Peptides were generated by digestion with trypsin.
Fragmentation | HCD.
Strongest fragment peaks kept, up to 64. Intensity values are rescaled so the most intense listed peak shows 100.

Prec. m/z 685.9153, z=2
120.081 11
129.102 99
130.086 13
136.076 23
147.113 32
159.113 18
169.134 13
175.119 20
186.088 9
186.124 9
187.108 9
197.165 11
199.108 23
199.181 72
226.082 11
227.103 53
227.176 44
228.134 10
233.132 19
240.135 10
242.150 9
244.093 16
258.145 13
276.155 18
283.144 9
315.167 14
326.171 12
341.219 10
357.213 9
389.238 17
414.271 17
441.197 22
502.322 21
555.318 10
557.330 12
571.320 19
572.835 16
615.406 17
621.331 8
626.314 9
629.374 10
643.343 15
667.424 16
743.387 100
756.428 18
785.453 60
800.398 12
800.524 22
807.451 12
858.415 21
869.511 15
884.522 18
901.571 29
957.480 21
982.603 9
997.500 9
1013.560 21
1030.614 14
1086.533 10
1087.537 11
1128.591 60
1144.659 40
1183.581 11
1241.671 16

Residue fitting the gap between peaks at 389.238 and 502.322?
Peak-to-peak difference 113.084; matches leucine or isoleucine (L/I), residue mass 113.084.

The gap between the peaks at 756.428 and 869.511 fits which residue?
Taking the difference yields 113.083, in agreement with leucine or isoleucine (L/I), residue mass 113.084.

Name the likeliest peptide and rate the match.
ILNETGKILLEK (very high, 99%)

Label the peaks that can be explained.
y_1-H2O = 129.10; a_2 = 199.18; b_2 = 227.18; y_10 = 1144.66; y_1 = 147.11; y_8 = 901.57; y_7 = 800.52; y_4 = 502.32; y_2 = 276.16; b_7 = 756.43; y_3 = 389.24; y_5 = 615.41; y_10²⁺ = 572.84; b_8 = 869.51; y_9 = 1030.61; y_2-H2O = 258.15; y_1-NH3 = 130.09; b_3 = 341.22; y_11²⁺ = 629.37; b_9 = 982.60

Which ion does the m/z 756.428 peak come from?
m/z 756.428: b_7, the first 7 residues (ILNETGK), charge 1+.

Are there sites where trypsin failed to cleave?
The chain stayed uncut after K7, which makes 1.

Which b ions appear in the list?
b2, b3, b7, b8 and b9.

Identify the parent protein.
Queuosine 5'-phosphate N-glycosylase/hydrolase (QNG1, Q5T6V5), residues 151 to 162.